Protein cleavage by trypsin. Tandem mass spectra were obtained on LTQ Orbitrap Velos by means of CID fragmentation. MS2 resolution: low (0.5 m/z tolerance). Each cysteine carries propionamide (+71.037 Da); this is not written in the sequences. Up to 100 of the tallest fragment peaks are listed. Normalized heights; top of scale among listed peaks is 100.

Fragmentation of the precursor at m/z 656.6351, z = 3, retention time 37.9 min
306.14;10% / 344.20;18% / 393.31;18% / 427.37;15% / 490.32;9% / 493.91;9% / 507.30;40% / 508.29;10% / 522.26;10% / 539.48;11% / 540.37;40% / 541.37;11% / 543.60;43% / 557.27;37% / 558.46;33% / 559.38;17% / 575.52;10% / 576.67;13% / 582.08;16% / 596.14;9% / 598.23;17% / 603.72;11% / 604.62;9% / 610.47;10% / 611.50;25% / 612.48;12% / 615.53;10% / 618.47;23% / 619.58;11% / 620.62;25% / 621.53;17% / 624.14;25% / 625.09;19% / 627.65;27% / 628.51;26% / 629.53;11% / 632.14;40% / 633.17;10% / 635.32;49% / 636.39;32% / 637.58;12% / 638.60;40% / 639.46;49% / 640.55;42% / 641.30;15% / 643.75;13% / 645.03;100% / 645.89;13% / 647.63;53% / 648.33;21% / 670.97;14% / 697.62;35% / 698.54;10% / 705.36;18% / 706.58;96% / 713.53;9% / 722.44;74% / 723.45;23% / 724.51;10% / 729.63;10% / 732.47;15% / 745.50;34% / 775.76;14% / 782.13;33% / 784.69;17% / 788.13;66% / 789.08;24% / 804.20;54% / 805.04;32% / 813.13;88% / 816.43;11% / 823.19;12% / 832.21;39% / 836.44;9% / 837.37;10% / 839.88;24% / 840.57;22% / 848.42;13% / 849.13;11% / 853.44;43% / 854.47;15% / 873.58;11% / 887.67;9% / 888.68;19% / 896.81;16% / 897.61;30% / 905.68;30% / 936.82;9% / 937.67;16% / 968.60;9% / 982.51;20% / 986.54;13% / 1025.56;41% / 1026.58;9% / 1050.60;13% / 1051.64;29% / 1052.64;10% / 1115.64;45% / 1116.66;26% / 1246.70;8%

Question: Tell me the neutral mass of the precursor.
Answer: 1966.883 Da = 3 × (m/z − 1.00728).

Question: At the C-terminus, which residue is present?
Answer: It is arginine (R).

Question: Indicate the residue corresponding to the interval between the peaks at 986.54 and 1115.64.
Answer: The separation is 129.10, consistent with glutamate (E) at residue mass 129.04.

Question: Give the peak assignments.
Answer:
306.14 y2
344.20 b4
393.31 y3
427.37 y7^2
493.91 b12^2
507.30 y4
508.29 y4+i
557.27 b7
620.62 y11^2
624.14 b14^2
635.32 y5
670.97 y12^2
705.36 y6-NH3
706.58 y13^2
722.44 y6
723.45 y6+i
784.69 y15^2
813.13 y16^2
816.43 b10
832.21 b18^2
836.44 y7-NH3
848.42 y17^2
853.44 y7
854.47 y7+i
897.61 b19^2
905.68 y18^2
982.51 y8
986.54 b12
1115.64 b13
1116.66 b13+i
1246.70 b14

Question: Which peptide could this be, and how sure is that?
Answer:
  ASNAGGVATSGLEMSQNSMR - 99%

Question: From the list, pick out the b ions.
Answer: b4, b7, b10, b12, b13, b14, b18 and b19.

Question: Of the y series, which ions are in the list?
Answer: y2, y3, y4, y5, y6, y7, y8, y11, y12, y13, y15, y16, y17 and y18.

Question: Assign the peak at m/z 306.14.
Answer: The peak at m/z 306.14 is y2: the last 2 residues (MR), charge 1+.